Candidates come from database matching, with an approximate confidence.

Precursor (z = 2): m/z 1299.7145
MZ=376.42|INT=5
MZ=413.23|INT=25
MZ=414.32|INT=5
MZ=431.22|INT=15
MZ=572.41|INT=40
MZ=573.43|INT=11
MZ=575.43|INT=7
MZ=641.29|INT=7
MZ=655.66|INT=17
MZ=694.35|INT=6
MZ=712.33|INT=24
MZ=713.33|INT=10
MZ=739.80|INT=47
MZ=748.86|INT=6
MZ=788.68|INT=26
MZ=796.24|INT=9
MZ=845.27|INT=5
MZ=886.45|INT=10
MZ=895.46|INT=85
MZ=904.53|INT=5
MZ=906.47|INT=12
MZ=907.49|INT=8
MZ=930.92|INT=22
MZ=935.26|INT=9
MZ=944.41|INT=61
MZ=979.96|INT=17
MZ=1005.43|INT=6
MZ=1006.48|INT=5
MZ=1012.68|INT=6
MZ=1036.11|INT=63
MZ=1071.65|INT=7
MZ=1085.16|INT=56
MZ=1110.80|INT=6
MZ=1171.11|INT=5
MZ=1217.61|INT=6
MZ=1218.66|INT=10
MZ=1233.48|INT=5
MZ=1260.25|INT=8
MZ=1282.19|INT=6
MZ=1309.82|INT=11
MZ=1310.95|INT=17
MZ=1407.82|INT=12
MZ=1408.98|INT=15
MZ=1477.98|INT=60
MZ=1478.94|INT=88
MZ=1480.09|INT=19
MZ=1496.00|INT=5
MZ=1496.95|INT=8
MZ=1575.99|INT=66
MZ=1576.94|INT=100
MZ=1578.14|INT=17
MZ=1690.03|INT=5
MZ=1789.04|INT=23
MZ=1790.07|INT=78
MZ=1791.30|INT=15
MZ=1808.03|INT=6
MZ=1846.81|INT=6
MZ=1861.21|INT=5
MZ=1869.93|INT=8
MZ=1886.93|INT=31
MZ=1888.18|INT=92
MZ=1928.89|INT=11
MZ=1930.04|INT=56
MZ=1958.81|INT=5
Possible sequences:
#1 (+42.01)-SETAPLAPTIPAPAEK(+229.16)T(+79.97)PVK(+229.16) (99%)
Calculated monoisotopic mass: 2597.4123 Da
Intensity explained: 66%
Measured neutral mass: 2597.414 Da
Order not fixed by the main ion series: S1-E2, T3-A4, A14-E15, K16-T17, P18-V19
Matched peaks:
y1 376.42
b4-H2O 413.23
b4-H2O 13C 414.32
b4 431.22
y3 572.41
y3 13C 573.43
b6 641.29
y4-H3PO4 655.66
b7-H2O 694.35
b7 712.33
b7 13C 713.33
y10-H3PO4²⁺ 739.80
y10²⁺ 788.68
y11-H3PO4²⁺ 796.24
y11²⁺ 845.27
y12²⁺ or y13-H3PO4²⁺ 895.46
y14-H3PO4²⁺ 930.92
y13-H2O²⁺ 935.26
y13²⁺ 944.41
y14²⁺ 979.96
b10-H2O 1005.43
y5-H3PO4 1012.68
y15²⁺ 1036.11
y5 1110.80
y18²⁺ 1171.11
y8-H3PO4 1309.82
y7 1310.95
y8 1407.82
y10-H3PO4 1477.98
y9 1478.94
y9 13C 1480.09
y10 1575.99
y13-H3PO4 1789.04
y12 1790.07
y13 1886.93
b17-H3PO4 1928.89

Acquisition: The origin of the sample is Homo sapiens. Sample conditions: strain: HEK293T; material: cells; extract: phosphopeptide enrichment (Fe-NTA); fraction: 5. Proteolysis was carried out with trypsin. Which instrument and fragmentation? Orbitrap Fusion Lumos and CID. MS2 resolution: low (0.5 m/z tolerance).